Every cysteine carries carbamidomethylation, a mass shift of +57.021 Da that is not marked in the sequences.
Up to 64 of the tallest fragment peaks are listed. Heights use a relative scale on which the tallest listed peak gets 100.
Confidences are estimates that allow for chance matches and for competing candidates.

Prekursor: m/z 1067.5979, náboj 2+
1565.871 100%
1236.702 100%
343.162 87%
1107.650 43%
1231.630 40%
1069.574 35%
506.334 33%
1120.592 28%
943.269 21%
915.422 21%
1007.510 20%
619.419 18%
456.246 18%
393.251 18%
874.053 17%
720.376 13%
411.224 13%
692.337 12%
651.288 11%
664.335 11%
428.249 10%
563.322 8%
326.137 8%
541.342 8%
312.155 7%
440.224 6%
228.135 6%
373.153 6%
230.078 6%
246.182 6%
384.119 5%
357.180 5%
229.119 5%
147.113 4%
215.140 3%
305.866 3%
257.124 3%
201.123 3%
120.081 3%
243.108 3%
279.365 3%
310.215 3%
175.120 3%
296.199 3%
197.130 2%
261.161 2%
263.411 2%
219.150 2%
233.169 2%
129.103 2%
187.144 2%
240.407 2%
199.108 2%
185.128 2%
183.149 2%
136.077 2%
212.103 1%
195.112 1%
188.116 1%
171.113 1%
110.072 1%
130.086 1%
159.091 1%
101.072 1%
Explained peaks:
mz,ion
147.113,y1
246.182,y2
393.251,y3
506.334,y4
619.419,y5
1107.650,y9
1236.702,y10
1565.871,y13
228.135,b2
343.162,b3
456.246,b4
129.103,y1-H2O
130.086,y1-NH3
326.137,b3-NH3
428.249,a4
187.144,int TL-CO
197.130,int TL-H2O
201.123,int DL-CO
215.140,int TL
229.119,int DL
230.078,int ND
243.108,int NQ
261.161,int IF
101.072,immonium Q
120.081,immonium F
Likeliest peptide: LNDLLDTLEFNQVIIFVK, probability 0.99
PTMs: none; Error: +4.3 ppm; Share of listed intensity explained: 60%; Protein: RNA helicase (BN1205_037430, B9Q0C6); Species: Toxoplasma gondii; Measured neutral mass: 2133.181 Da

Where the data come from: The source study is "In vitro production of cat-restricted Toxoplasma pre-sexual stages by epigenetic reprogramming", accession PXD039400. Organisms in this study: Homo sapiens and Toxoplasma gondii RH. Recorded for this sample: strain: RH AP2XII-1 mAID / AP2XI-2 mAID; material: infected human foreskin fibroblast cells; genotype: AP2XII-1 and AP2XI-2 conditional double knockdown (auxin-inducible degron); treatment: indole-3-acetic acid (AP2 depletion); time: 48 h; medium: DMEM with 10% fetal bovine serum. Digested with trypsin. Spectra were acquired on Q Exactive HF.